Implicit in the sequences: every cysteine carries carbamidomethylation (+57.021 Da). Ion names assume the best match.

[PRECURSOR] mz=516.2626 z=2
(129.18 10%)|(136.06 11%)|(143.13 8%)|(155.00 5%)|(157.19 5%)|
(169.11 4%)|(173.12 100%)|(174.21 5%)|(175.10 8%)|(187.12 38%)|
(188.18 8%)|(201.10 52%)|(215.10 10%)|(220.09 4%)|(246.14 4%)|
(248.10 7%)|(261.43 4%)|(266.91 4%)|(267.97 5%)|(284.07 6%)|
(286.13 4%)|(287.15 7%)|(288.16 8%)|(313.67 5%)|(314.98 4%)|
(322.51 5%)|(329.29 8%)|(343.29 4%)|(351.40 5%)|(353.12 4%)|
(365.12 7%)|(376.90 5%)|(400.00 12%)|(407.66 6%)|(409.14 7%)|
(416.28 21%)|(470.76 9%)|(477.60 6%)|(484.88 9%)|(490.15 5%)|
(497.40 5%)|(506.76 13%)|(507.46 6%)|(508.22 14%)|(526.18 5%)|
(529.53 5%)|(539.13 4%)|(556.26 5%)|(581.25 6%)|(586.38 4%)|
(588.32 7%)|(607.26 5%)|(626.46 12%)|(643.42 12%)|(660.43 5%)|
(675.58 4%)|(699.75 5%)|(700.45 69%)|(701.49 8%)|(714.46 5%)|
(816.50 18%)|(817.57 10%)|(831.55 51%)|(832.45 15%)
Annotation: 246.14: y2 +VK, 343.29: y3 +P, 586.38: y6 +GEG, 643.42: y7 +G, 700.45: y8 +G, 831.55: y9 +M, 416.28: y9++, 201.10: b2 +SL, 129.18: y1-H2O, 626.46: y7-NH3, 173.12: a2, 508.22: precursor-NH3++, 701.49: y8 13C, 832.45: y9 13C
Interpretation: SLMGGGEGPVK (99%)
Molecular formula: C43H74N12O15S
Calculated mass: 1030.5117 Da
Precursor error: -1.0 ppm
Source protein: Acetyl-coenzyme A synthetase (acsA, A9W5V0)
Species: Methylorubrum extorquens

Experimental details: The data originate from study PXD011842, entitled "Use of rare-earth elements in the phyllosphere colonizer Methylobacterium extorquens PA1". The sample was taken from Methylorubrum extorquens PA1. Conditions of this sample: strain: PA1; material: bacterial cells. The enzyme used for digestion was trypsin. Instrument: Orbitrap Fusion; fragmentation: HCD. Fragment masses are of low resolution, good to about 0.5 m/z.